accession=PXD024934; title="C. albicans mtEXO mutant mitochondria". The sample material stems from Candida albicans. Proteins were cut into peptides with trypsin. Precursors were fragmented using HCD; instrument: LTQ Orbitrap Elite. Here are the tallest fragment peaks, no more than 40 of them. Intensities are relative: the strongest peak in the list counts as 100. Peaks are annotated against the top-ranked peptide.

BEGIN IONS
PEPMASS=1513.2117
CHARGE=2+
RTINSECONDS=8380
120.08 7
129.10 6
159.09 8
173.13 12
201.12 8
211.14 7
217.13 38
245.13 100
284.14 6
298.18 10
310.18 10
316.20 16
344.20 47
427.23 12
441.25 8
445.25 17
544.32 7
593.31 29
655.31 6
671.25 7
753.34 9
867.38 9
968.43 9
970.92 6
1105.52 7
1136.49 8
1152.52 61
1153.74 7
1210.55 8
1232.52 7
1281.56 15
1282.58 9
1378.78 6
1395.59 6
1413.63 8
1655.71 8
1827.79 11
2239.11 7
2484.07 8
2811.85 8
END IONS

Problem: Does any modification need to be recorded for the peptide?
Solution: Yep: oxidation on M15 and carbamidomethylation on C22.

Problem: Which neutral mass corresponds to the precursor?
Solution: Mass (neutral) 3024.409 Da, computed as (m/z − 1.00728) × 2.

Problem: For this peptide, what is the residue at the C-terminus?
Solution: Lysine [K].

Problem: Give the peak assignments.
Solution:
y2 310.18
y4 593.31
y5 753.34
y6 867.38
y7 968.43
y9 1152.52
y10 1281.56
y13 1655.71
y15 1827.79
y19(2+) 1136.49
b2 201.12
b3 298.18
b4 445.25
b5 544.32
y1-H2O 129.10
y21-H2O(2+) 1232.52
y22-NH3(2+) 1282.58
b4-H2O 427.23
a2 173.13
internal PI 211.14
internal PF-CO 217.13
internal PF 245.13
internal PW 284.14
internal VPF 344.20
immonium F 120.08
immonium W 159.09

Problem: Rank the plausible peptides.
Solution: TVPFVPISGWNGDNM(+15.99)IEPSTNC(+57.02)PWYK
Conf.: confident